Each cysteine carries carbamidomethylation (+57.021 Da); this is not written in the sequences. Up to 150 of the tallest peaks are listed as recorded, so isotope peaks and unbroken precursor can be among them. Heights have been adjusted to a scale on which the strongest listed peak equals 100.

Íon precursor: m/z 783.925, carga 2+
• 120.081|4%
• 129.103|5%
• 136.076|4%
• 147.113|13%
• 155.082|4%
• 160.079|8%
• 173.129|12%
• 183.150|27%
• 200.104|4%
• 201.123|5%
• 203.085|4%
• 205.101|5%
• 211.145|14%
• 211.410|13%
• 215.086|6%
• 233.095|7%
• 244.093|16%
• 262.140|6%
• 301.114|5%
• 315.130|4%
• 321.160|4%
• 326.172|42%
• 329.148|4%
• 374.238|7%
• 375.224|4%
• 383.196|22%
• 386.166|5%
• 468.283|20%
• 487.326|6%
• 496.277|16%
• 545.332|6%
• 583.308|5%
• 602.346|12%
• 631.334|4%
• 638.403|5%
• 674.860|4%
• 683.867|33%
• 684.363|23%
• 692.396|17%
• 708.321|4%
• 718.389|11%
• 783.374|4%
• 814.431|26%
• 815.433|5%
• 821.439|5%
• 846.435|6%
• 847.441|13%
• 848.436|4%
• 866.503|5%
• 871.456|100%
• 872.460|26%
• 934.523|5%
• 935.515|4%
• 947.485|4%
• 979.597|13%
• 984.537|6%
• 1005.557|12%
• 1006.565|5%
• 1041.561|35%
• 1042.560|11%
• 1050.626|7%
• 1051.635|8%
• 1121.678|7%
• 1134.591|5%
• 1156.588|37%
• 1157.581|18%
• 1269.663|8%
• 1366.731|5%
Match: LSPLDGIGPDDLNIK [almost certain, 99%]
PTMs: none
Molecular formula: C69H115N17O24
Cleavages seen: 11 of 14
Protein: Recombination protein RecR (recR, Q57FY2)
Taxon: Brucella abortus
Neutral mass: 1565.835 Da
Order taken from the database: L1-S2, P9-D10, N13-I14
Identified fragments: 147.113: y1 +K | 374.238: y3 +NI | 487.326: y4 +L | 602.346: y5 +D | 814.431: y7 +PD | 871.456: y8 +G | 984.537: y9 +I | 1041.561: y10 +G | 1156.588: y11 +D | 1269.663: y12 +L | 1366.731: y13 +P | 683.867: y13 2+ | 201.123: b2 +LS | 583.308: b6 | 129.103: y1-H2O | 674.860: y13-H2O 2+ | 947.485: b10-H2O | 173.129: a2 | 155.082: int. GP | 183.150: int. PL-CO | 211.145: int. PL | 326.172: int. PLD | 496.277: int. PLDGI | 684.363: y13 2+ M+1 | 815.433: y7 M+1 | 872.460: y8 M+1 | 1042.560: y10 M+1

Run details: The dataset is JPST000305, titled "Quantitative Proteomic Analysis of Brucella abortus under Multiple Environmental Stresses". The sample under study is from Brucella abortus. Sample conditions: strain: 104-M; material: cells. The digesting enzyme was trypsin. Run on Q Exactive.